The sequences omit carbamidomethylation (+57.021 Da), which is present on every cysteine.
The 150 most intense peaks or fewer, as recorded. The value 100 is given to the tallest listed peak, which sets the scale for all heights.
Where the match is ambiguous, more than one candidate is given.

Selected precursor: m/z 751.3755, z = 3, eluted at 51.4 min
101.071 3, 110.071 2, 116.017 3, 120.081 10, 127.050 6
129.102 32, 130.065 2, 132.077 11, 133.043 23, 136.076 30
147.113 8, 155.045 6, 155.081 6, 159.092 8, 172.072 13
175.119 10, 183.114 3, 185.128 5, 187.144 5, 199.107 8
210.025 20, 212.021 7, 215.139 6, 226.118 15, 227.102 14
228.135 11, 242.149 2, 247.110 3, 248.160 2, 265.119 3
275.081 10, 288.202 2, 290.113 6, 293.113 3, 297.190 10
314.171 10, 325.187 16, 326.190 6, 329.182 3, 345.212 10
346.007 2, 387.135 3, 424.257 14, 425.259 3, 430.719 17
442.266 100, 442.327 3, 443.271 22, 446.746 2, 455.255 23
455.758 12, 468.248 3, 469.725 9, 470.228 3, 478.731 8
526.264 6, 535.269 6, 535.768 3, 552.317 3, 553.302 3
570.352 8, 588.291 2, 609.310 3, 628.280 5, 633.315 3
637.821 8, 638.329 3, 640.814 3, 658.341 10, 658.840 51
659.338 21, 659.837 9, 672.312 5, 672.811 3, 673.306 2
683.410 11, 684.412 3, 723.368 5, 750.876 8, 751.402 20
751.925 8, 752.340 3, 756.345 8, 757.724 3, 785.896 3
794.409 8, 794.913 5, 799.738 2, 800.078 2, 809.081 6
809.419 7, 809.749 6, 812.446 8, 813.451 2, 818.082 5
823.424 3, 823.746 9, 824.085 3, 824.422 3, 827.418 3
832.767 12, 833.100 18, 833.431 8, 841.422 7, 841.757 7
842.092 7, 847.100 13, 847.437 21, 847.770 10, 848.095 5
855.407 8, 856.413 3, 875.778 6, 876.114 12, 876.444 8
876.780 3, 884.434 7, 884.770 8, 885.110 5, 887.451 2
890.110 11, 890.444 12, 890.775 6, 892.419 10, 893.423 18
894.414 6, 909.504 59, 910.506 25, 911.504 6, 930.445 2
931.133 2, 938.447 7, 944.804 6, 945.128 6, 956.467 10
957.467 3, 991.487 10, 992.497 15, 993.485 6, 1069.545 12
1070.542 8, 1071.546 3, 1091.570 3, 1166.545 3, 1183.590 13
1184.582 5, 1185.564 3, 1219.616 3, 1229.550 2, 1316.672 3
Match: KFTTMM[+15.9949]VTLNCPELQPPTK - 0.80; KFTTM[+15.9949]MVTLNCPELQPPTK - 0.20
The doubt is over which residue is modified.
Protein match: Gremlin-1 (GREM1, A0ABI7ZSN2)
Residues: 204-222
Taxon: Felis catus
Matched peaks (first sequence): 101.071 (Imm-Q); 120.081 (Imm-F); 129.102 (y1-H2O); 133.043 (Imm-C(cam)); 147.113 (y1); 248.160 (y2); 329.182 (int TLN); 345.212 (y3); 387.135 (int CPE); 424.257 (y4-H2O); 425.259 (y4-H2O isotope); 442.266 (y4); 443.271 (y4 isotope); 446.746 (y8-NH3²⁺); 455.255 (y8²⁺); 455.758 (y8²⁺ isotope); 468.248 (int PELQ); 469.725 (b8-H2O²⁺); 470.228 (b8-H2O²⁺ isotope); 478.731 (b8²⁺); 526.264 (b9-H2O²⁺); 535.269 (b9²⁺); 535.768 (b9²⁺ isotope); 552.317 (y5-H2O); 553.302 (y5-NH3); 609.310 (b5); 672.312 (b11²⁺); 672.811 (b11²⁺ isotope); 683.410 (y6); 684.412 (y6 isotope); 756.345 (b6); 812.446 (y7); 813.451 (y7 isotope); 827.418 (a7); 855.407 (b7); 856.413 (b7 isotope); 909.504 (y8); 910.506 (y8 isotope); 911.504 (y8 2nd isotope); 938.447 (y16²⁺); 956.467 (b8); 957.467 (b8 isotope); 1069.545 (b9); 1070.542 (b9 isotope); 1071.546 (b9 2nd isotope); 1166.545 (b10-NH3); 1183.590 (b10)

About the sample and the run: The biological source of the sample is Felis catus. Kidney amyloid fibrils extracted by collagenase digestion, Tris-EDTA homogenisation and water extraction; urea/DTT solubilised, alkylated, trypsin digested, C18 cleanup; nanoLC C18 70 min gradient, Q Exactive positive mode, top-10 HCD DDA. Sample details: strain: domestic short hair; material: kidney; health: AA amyloidosis with renal failure; setting: animal shelter. Proteolytic enzyme: trypsin. Precursors were fragmented using HCD; instrument: Q Exactive.